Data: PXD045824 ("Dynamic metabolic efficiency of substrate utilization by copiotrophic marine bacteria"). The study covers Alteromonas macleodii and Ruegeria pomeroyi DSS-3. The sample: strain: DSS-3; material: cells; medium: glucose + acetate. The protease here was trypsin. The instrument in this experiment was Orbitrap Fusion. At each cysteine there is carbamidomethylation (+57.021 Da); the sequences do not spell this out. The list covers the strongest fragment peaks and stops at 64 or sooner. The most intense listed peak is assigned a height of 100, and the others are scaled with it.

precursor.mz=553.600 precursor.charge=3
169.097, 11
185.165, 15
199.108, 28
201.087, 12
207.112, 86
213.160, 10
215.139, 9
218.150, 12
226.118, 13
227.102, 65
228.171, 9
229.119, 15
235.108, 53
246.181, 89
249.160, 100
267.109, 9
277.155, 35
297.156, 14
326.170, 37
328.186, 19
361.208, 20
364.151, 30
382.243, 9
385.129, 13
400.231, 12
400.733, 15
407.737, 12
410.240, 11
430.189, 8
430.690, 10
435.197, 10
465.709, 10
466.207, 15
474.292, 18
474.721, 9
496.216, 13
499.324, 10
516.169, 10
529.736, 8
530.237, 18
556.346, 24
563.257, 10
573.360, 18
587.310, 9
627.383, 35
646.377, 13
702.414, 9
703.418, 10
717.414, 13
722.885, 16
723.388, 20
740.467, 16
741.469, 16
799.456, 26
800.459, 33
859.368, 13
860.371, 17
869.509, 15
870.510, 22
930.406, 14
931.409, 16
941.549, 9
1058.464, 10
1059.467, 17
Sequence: SCHMIESPAGETIVK
Posterior probability: 0.90
Formula: C69H115N19O24S2; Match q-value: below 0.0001; Source protein: Cytochrome c family protein (SPO0130, Q5LWT7); Residues: 35-49; Protein's organism: Ruegeria pomeroyi; Residues whose order the peaks leave open: S1-H3, I5-S7, G10-I13, V14-K15
Peak annotations:
228.171  y2-H2O
246.181  y2
385.129  b3
407.737  y8(2+)
516.169  b4
646.377  y6
717.414  y7